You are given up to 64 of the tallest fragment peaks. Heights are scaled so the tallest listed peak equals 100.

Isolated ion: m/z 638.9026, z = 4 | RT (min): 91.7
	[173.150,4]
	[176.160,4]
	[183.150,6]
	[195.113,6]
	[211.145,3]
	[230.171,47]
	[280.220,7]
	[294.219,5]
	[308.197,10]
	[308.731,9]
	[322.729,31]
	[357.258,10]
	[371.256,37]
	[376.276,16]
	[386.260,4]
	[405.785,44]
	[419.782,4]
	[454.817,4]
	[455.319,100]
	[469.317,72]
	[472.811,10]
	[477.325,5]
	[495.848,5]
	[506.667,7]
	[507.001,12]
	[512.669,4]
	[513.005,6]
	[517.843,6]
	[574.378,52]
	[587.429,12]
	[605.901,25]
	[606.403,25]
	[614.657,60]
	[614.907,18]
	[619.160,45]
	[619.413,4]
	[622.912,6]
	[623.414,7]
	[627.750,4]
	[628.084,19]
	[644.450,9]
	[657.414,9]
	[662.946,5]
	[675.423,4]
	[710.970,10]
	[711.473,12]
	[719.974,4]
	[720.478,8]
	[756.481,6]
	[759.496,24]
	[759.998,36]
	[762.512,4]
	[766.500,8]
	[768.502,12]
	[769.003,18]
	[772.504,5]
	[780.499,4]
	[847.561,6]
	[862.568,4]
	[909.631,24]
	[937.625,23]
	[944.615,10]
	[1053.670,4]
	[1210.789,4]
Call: [TMT6plex]-K[TMT6plex]GPPVPPLPK[TMT6plex]VT[Phospho]PTK[TMT6plex], firm
Modifications: a TMT 6/10/11-plex tag on the N-terminus, a TMT 6/10/11-plex tag on K1, a TMT 6/10/11-plex tag on K10, phosphorylation on T12 and a TMT 6/10/11-plex tag on K15
Formula: C106[13C]16H207N22[15N]4O29P
Monoisotopic mass: 2551.5678 Da
Share of listed intensity explained: 52%
Bond coverage: 10 of 14
Measured neutral mass: 2551.581 Da
Stretches of unproven order: P7-L8, P9-T12
Ion assignments: intact tag = 230.171 | b1^2+ = 294.219 | internal-PPL = 308.197 | b2^2+ = 322.729 | b3^2+ = 371.256 | y1 = 376.276 | b4^2+ = 419.782 | b5^2+ = 469.317 | y2 = 477.325 | b6^2+ = 517.843 | y3 = 574.378 | b1 = 587.429 | y7-H3PO4^2+ = 605.901 | y7-H3PO4^2+ M+1 = 606.403 | b8^2+ = 622.912 | b8^2+ M+1 = 623.414 | b2 = 644.450 | y4-H3PO4 = 657.414 | y9-H3PO4^2+ = 710.970 | y9-H3PO4^2+ M+1 = 711.473 | y5-H3PO4 = 756.481 | y10-H3PO4^2+ = 759.496 | y10-H3PO4^2+ M+1 = 759.998 | internal-PPLPK[TMT6plex] = 762.512 | a5 = 909.631 | b5 = 937.625 | y7-H3PO4 = 1210.789

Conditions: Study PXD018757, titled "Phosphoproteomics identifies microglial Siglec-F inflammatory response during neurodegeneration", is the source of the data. The sample derives from Mus musculus. Proteins were proteolysed with trypsin. MS/MS fragmentation: HCD.